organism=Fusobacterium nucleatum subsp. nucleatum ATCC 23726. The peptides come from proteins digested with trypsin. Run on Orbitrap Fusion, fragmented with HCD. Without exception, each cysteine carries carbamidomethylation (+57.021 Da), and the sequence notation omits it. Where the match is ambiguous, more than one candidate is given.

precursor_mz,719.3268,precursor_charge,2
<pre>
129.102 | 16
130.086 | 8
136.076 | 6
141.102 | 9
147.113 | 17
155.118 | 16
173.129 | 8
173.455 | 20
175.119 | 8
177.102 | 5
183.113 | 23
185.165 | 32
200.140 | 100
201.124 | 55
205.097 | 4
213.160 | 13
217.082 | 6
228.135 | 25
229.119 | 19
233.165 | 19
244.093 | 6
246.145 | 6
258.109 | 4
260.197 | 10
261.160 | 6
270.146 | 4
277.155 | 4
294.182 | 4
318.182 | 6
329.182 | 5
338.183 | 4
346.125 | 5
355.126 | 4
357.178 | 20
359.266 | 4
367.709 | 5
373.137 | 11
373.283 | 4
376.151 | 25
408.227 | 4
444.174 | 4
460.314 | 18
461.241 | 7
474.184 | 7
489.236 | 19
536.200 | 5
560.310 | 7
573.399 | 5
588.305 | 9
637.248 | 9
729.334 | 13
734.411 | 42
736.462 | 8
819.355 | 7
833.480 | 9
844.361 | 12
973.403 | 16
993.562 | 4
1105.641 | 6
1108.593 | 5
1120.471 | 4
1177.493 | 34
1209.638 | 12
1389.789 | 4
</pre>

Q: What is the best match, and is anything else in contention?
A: LFGFEDNNYYR
Estimated confidence: firm

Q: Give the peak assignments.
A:
imm. Y	136.076
y_1	175.119
a_2	233.165
b_2	261.160
b_3	318.182
y_2	338.183
y_5	729.334
y_6	844.361
y_7	973.403
y_8	1120.471
y_9	1177.493
Probably mixed in: NITDEQYISILK [z=2] - y_1 147.113, b_2 228.135, y_2 260.197, b_3 329.182, y_3 373.283, y_4 460.314, y_5 573.399, y_6 736.462, y_8 993.562, y_9 1108.593, y_10 1209.638